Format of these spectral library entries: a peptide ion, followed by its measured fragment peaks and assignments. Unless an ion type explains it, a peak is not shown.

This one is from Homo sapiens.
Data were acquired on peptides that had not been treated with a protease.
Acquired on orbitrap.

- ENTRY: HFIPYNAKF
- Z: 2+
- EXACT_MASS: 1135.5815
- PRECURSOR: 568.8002
# mz	norm. int.	Annotation
84.081	1000	imm K-NH3
86.097	439	imm L/I
87.056	57	imm N
101.108	57	imm K
110.072	593	imm H
120.081	195	imm F
136.076	262	imm Y
166.087	61	y1
257.140	254	a2
276.172	46	y2-H2O
285.135	525	b2
294.182	132	y2
365.220	38	y3
375.168	177	int(PYN)
380.209	503	b3-H2O
398.219	346	b3
446.205	169	int(PYNA)
574.304	84	int(PYNAK)
658.336	99	b5
739.379	185	y6
772.375	85	b6
815.419	45	a7
843.414	109	b7
852.464	99	y7
Assignment confidence: high, 99%

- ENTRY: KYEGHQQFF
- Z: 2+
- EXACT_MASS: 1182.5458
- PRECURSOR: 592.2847
# mz	norm. int.	Annotation
84.045	235	imm E-H2O
84.082	1000	imm K-NH3
101.072	304	imm Q
102.055	78	imm E
110.072	157	imm H
120.081	749	imm F
136.076	127	imm Y
166.087	191	y1
313.155	259	y2
323.147	88	int(GHQ)
363.666	78	b6-NH3 2+
372.178	335	b6 2+
423.202	106	y3-H2O
427.695	287	b7-NH3 2+
436.209	422	b7 2+
451.206	67	int(GHQQ)
452.190	88	int(EGHQ)
509.743	73	b8 2+
598.264	125	b5-NH3
615.286	304	b5
743.341	316	b6
854.373	72	b7-NH3
871.409	139	b7
1055.458	80	y8
Assignment confidence: high, 99%

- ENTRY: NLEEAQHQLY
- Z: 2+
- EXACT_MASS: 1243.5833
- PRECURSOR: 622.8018
# mz	norm. int.	Annotation
86.096	323	imm L/I
101.072	52	imm Q
102.056	76	imm E
110.072	96	imm H
136.076	314	imm Y
182.082	162	y1
200.140	1000	a2
211.109	64	b2-NH3
215.140	46	int(LE-CO)
228.135	290	b2
243.134	38	int(LE)
266.125	148	int(QH)
337.164	37	int(AQH)
357.178	123	b3
379.211	39	int(HQL)
394.186	38	int(QHQ)
465.224	60	int(AQHQ)
466.209	39	int(EAQH)
560.281	102	y4
759.381	44	y6
888.419	91	y7
950.432	63	b8
999.454	45	y8-H2O
1000.445	53	y8-NH3
1017.467	163	y8
Assignment confidence: high, 99%

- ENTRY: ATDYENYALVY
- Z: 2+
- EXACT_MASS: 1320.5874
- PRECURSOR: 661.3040
# mz	norm. int.	Annotation
136.076	845	imm Y
145.098	85	a2
155.082	52	b2-H2O
173.093	72	b2
182.082	1000	y1
185.129	39	int(AL)
185.165	78	int(LV-CO)
213.160	60	int(LV)
235.109	45	int(YA)
250.119	41	int(NY-CO)
251.103	55	int(DY-CO)
270.109	87	b3-H2O
278.115	69	int(NY)
279.100	41	int(DY)
281.150	326	y2
288.120	73	b3
293.114	60	int(YE)
349.152	119	int(NYA)
389.146	41	int(YEN-H2O)
407.157	97	int(YEN)
408.143	44	int(DYE)
423.186	46	a4
433.171	52	b4-H2O
451.181	45	b4
478.196	49	int(ENYA)
570.224	46	int(YENY)
580.225	71	b5
676.251	38	b6-H2O
677.244	73	b6-NH3
694.269	157	b6
839.330	84	b7-H2O
840.303	160	b7-NH3
857.330	249	b7
910.367	108	b8-H2O
911.348	134	b8-NH3
928.370	166	b8
1023.442	41	b9-H2O
1041.452	75	b9
Assignment confidence: high, 99%

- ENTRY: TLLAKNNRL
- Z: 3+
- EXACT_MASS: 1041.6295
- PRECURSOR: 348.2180
# mz	norm. int.	Annotation
84.081	188	imm K-NH3
86.097	719	imm L/I
157.134	176	int(LA-CO)
185.130	64	int(LA)
187.145	1000	a2
197.129	18	b2-H2O
199.181	101	int(LL-CO)
200.141	59	int(AK)
215.140	83	b2
227.175	43	int(LL)
402.247	71	y3
406.245	53	y7-NH3 2+
499.263	32	y4-NH3
516.288	536	y4
627.360	191	y5-NH3
644.385	695	y5
698.397	32	y6-NH3
715.423	958	y6
828.513	429	y7
941.587	102	y8
Assignment confidence: fairly high, 95%

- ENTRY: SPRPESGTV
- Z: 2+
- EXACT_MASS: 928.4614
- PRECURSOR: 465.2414
# mz	norm. int.	Annotation
70.066	505	imm P
72.082	1000	imm V
74.061	452	imm T
118.087	866	y1
157.097	112	a2
159.077	88	int(GT)
201.123	188	y2-H2O
219.135	317	y2
227.103	97	int(PE)
254.161	69	int(PR)
258.145	203	y3-H2O
318.659	65	b6-H2O 2+
327.663	63	b6 2+
341.193	242	b3
345.174	62	y4-H2O
347.171	102	b7-H2O 2+
356.175	90	b7 2+
397.696	92	b8-H2O 2+
406.701	107	b8 2+
412.718	151	y8-H2O 2+
456.234	460	p-H2O 2+
539.293	94	a5
567.289	468	b5
636.306	110	b6-H2O
654.323	225	b6
683.348	119	a7
711.347	637	b7
784.393	102	a8
794.382	96	b8-H2O
812.390	115	b8
Assignment confidence: fairly high, 95%